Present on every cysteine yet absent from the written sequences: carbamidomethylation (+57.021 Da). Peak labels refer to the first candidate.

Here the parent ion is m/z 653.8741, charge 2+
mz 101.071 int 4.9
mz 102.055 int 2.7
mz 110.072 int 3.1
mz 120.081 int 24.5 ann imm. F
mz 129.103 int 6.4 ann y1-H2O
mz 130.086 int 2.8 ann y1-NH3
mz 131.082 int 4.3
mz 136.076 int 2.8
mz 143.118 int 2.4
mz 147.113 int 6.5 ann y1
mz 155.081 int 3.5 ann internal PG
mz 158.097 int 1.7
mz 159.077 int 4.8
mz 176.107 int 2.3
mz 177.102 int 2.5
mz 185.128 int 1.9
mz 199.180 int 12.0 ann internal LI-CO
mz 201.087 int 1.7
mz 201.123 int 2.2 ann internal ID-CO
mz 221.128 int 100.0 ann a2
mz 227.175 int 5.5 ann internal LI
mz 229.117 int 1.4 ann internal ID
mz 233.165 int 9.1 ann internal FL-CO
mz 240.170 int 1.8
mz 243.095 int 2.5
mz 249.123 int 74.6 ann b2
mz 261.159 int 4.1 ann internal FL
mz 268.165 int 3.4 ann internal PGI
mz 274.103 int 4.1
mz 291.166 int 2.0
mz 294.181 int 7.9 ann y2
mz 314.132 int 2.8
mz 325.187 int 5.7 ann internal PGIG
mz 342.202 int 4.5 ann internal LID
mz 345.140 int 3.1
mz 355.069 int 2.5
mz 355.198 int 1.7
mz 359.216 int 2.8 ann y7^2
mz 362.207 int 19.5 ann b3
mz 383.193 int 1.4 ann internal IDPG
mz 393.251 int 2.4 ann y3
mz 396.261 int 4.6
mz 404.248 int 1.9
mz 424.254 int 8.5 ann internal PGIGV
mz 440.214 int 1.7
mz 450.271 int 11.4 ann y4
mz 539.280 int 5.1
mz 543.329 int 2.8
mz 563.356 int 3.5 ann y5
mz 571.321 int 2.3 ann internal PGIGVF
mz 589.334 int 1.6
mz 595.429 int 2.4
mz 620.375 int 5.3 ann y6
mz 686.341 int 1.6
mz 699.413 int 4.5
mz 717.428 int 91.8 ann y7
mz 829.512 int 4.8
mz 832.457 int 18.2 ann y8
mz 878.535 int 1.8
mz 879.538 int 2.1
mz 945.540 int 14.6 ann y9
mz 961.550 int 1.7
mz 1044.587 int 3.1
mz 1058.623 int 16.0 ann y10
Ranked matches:
  TFLIDPGIGVFK (high)
Mods: none; Chemical formula: C64H99N13O16; Calculated monoisotopic mass: 1305.7333 Da; Precursor error: +0.3 ppm; Protein match: E3 ubiquitin-protein ligase UHRF2 (uhrf2, A0AC58IBT9); Residues: 147-158; Neutral mass: 1305.734 Da; Residues whose order the peaks leave open: T1-F2

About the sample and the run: organism=Danio rerio. Protein cleavage by trypsin. The mass spectrometer was Q Exactive. These are deconvoluted peaks, so an ion of higher charge, the precursor included, can appear at its 1+ m/z.